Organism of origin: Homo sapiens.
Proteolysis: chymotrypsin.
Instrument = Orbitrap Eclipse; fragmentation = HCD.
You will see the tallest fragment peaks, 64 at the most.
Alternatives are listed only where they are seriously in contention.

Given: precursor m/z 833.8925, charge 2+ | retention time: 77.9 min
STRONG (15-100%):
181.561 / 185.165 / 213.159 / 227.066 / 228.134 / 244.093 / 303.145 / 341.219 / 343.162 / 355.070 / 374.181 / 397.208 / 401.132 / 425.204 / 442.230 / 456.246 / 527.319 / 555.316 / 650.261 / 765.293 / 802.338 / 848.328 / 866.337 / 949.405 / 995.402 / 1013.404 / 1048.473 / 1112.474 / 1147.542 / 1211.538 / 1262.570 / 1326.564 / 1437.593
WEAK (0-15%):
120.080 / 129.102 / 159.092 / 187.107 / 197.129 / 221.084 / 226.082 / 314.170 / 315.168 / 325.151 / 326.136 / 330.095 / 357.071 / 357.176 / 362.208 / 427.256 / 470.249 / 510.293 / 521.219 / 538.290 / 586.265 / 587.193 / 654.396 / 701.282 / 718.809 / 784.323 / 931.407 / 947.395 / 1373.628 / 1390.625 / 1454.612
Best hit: LVQDVVFTDEM[+15.9949]AHF, probability 0.99
PTMs: oxidation on M11
Calculated monoisotopic mass: 1665.7709 Da
Matched intensity: 77%
Bond coverage: 11 of 13
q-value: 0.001
Neutral mass: 1665.770 Da
Identified fragments: {"120.080": "imm F", "185.165": "a2", "213.159": "b2", "228.134": "int. VQ", "244.093": "int. QD", "303.145": "y2", "314.170": "int. DVV", "341.219": "b3", "343.162": "int. VQD", "374.181": "y3", "442.230": "int. VQDV", "456.246": "b4", "521.219": "y4", "527.319": "a5", "538.290": "b5-NH3", "555.316": "b5", "586.265": "y5-CH4SO", "650.261": "y5", "718.809": "y12-H2O(2+)", "765.293": "y6", "802.338": "y7-CH4SO", "848.328": "y7-H2O", "866.337": "y7", "949.405": "y8-CH4SO", "995.402": "y8-H2O", "1013.404": "y8", "1048.473": "y9-CH4SO", "1112.474": "y9", "1147.542": "y10-CH4SO", "1211.538": "y10", "1262.570": "y11-CH4SO", "1326.564": "y11", "1390.625": "y12-CH4SO", "1437.593": "y12-NH3", "1454.612": "y12"}